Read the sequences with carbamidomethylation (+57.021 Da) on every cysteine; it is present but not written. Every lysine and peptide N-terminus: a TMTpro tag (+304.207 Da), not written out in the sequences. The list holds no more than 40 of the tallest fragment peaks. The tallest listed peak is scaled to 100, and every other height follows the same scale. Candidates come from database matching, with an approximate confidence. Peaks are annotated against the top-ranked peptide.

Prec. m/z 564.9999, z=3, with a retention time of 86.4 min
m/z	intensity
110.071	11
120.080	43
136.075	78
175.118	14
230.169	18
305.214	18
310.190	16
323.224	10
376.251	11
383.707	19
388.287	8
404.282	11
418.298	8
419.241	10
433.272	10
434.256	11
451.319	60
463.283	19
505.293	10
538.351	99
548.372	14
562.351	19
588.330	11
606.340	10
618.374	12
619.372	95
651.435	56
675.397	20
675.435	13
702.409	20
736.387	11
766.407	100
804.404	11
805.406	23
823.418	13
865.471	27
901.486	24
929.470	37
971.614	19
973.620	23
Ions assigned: 451.32: y1; 538.35: y2; 651.44: y3; 376.25: b1; 463.28: b2; 562.35: b3; 619.37: b4; 766.41: b5; 929.47: b6; 702.41: b5-CH4SO; 865.47: b6-CH4SO; 136.08: Imm-Y; 305.21: whole tag
Candidates:
* ASVGM(+15.99)YLISK: very high
PTMs: oxidation on M5
Chemical formula: C64[13C]14H131N13[15N]4O21S
Monoisotopic mass: 1691.9777 Da
Precursor mass error: +0.1 ppm
Intensity explained: 61%
Bonds covered: 9 of 9
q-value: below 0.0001
Observed mass: 1691.978 Da
Residues the ladder does not order: none

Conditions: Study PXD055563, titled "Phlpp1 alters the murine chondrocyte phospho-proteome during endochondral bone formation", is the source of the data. The sample was obtained from Mus musculus. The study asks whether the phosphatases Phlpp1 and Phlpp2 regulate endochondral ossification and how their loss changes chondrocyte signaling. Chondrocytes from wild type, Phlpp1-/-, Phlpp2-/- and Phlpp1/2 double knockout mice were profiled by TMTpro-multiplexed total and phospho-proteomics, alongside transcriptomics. Sample details: material: chondrocytes; extract: total protein (unenriched); fraction: 05. Protein digestion was performed with trypsin. MS used: Orbitrap Fusion Lumos.